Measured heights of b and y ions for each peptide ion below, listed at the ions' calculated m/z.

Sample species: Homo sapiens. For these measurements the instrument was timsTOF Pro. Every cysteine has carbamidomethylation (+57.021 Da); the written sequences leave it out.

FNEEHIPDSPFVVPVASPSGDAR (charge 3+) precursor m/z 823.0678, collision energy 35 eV
391.161	308	b3
478.743	482	y10++
528.278	517	y11++
535.233	498	b9++
583.759	501	b10++
602.289	265	y6
657.263	332	b5
657.293	470	b11++
689.321	288	y7
706.828	513	b12++
756.362	411	b13++
760.358	91	y8
770.347	288	b6
859.427	276	y9
956.480	999	y10
1055.548	221	y11
1069.458	213	b9
1154.616	174	y12
1166.511	134	b10
1313.580	107	b11
1412.648	257	b12
1511.717	174	b13

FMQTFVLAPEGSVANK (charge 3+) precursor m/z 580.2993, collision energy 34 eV
332.193	599	y3
401.209	999	y8++
407.175	946	b3
431.261	925	y4
436.727	904	y9++
508.222	683	b4
575.315	862	y6
655.291	631	b5
704.357	725	y7
754.359	620	b6
801.410	589	y8
872.447	579	y9
985.531	95	y10

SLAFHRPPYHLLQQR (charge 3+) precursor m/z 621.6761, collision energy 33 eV
303.178	680	y2
397.735	907	y6++
431.236	290	y3
544.320	503	y4
654.370	999	y10++
657.404	248	y5
660.354	496	b11++
712.389	255	b6
722.900	786	y11++
794.463	425	y6
796.434	652	y12++
831.952	808	y13++
888.494	64	y14++
957.526	390	y7
1069.558	354	b9
1151.632	276	y9

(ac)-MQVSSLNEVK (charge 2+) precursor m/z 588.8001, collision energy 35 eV
302.117	999	b2
375.224	320	y3
401.185	453	b3
489.267	192	y4
602.351	337	y5
776.415	436	y7
875.483	343	y8

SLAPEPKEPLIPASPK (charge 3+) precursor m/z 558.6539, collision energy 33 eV
250.147	936	y5++
331.198	390	y3
411.758	999	y8++
499.287	772	y5
588.853	618	y11++
612.372	545	y6
701.901	836	y13++
725.456	436	y7
822.508	581	y8
852.446	672	b8
949.499	418	b9
951.551	527	y9
1062.583	409	b10
1305.741	436	y12